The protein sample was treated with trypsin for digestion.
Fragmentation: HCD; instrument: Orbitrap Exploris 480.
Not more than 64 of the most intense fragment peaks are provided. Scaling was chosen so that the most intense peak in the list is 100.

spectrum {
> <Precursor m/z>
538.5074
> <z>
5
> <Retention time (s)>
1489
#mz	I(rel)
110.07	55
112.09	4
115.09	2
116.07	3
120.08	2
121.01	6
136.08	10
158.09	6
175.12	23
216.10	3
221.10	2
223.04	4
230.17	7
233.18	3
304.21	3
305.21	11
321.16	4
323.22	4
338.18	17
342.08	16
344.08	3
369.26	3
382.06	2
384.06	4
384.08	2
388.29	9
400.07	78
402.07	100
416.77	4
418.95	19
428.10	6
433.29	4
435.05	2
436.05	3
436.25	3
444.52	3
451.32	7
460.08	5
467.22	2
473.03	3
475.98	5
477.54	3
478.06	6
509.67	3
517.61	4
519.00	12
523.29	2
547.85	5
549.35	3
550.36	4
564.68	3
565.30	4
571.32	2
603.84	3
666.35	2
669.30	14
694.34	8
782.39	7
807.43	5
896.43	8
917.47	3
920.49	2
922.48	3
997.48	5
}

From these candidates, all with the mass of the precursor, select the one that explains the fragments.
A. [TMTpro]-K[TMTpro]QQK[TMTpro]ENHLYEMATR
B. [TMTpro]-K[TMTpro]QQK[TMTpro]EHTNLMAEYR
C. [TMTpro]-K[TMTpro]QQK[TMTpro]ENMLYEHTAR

Best fit: B

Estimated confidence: 0.99
Fragment assignments:
110.07  imm H
112.09  imm R-NH3
136.08  imm Y
158.09  y1-NH3
175.12  y1
305.21  tag ion
321.16  y2-NH3
338.18  y2
369.26  b1++
433.29  b2++
467.22  y3
475.98  b4+++
519.00  b5+++
564.68  b6+++
669.30  y5
782.39  y6
896.43  y7
997.48  y8